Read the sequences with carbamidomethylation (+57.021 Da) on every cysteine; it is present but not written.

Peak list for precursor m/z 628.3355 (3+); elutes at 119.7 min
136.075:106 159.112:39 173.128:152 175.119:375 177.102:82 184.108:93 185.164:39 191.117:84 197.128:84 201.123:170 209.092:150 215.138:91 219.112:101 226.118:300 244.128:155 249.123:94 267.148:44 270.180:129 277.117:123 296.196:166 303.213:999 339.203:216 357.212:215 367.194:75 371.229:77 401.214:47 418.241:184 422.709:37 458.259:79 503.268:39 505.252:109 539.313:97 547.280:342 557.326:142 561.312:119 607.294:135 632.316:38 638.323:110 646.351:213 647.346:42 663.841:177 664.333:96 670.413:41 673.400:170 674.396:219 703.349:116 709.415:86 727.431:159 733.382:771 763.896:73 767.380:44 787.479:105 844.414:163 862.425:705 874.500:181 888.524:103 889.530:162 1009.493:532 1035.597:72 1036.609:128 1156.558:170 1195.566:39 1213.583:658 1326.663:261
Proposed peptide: DKLTVIGFFESVEDKR (prob. 99%)
Modifications: none
Elemental formula: C85H135N21O27
Mass error: +0.6 ppm
Organism: Mytilus edulis
Stretches of unproven order: D1-K2
What each peak is: y1 at 175.119; y2 at 303.213; y3 at 418.241; y4 at 547.280; y5 at 646.351; y6 at 733.382; y6 2+ at 367.194; y7 at 862.425; y8 at 1009.493; y8 2+ at 505.252; y9 at 1156.558; y10 at 1213.583; y10 2+ at 607.294; y11 at 1326.663; y11 2+ at 663.841; y13 2+ at 763.896; b2 at 244.128; b3 at 357.212; b4 at 458.259; b5 at 557.326; b6 at 670.413; b7 at 727.431; b8 at 874.500; y3-NH3 at 401.214; y7-H2O at 844.414; y7-H2O 2+ at 422.709; y10-H2O at 1195.566; b2-H2O at 226.118; b3-H2O at 339.203; b5-H2O at 539.313; b7-H2O at 709.415; internal TV-CO at 173.128; internal LT-H2O at 197.128; internal TV at 201.123; internal LT at 215.138; internal FE-CO at 249.123; internal VIG at 270.180; internal FE at 277.117; internal TVIG at 371.229

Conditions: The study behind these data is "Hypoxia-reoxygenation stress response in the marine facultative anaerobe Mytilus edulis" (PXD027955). The biological source of the sample is Mytilus edulis. Proteins were proteolysed with trypsin. Spectrometer: Q Exactive.